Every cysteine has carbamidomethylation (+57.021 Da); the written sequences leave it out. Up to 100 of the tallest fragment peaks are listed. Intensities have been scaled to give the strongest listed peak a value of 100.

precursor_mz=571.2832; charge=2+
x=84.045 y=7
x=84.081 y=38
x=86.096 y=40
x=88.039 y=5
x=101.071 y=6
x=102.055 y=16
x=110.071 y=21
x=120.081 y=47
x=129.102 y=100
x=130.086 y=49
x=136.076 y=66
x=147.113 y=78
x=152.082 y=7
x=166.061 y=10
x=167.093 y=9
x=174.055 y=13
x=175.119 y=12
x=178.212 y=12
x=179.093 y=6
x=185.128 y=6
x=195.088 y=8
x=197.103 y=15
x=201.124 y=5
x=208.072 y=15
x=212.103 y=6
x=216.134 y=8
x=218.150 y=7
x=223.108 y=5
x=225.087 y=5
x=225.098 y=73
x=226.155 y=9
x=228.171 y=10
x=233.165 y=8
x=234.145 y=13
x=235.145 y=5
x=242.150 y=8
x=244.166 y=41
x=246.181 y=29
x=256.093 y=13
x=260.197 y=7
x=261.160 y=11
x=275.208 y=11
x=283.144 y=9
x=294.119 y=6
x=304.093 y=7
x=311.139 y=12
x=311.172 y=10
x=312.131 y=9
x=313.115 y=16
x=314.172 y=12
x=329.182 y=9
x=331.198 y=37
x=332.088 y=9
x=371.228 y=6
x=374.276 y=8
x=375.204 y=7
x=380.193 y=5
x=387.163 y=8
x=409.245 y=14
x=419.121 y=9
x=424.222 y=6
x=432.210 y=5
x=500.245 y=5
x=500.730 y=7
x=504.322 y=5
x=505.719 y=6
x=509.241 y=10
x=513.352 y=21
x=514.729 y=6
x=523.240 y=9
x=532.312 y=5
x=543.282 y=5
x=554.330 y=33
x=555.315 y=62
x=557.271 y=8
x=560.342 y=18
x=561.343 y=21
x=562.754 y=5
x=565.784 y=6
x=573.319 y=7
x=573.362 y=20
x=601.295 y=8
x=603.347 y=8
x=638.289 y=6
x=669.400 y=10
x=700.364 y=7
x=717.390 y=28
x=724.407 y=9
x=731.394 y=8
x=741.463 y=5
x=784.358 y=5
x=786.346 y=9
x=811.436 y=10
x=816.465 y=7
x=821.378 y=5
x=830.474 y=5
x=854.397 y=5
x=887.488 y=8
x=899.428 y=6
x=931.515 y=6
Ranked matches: {"KNIFVDPT(ph)K": "good"}
Modifications: phosphorylation on T8
Elemental formula: C49H81N12O17P
Precursor error: -5.4 ppm
Share of listed intensity explained: 29%
Measured neutral mass: 1140.552 Da
Peak assignments: {"147.113": "y1", "786.346": "y6", "899.428": "y7", "717.390": "b6", "129.102": "y1-H2O", "130.086": "y1-NH3", "311.139": "y5-H2O++", "700.364": "b6-NH3", "562.754": "p-NH3++", "84.081": "imm(K-NH3)", "86.096": "imm(L/I)", "88.039": "imm(D)", "120.081": "imm(F)"}

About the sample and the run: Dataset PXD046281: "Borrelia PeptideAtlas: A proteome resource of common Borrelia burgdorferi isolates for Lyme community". Sample: Borreliella burgdorferi. Sample details: run type: fraction series; strain: B31-5A4; extract: total proteome, high pH reversed-phase fractionation; fraction: fraction 1.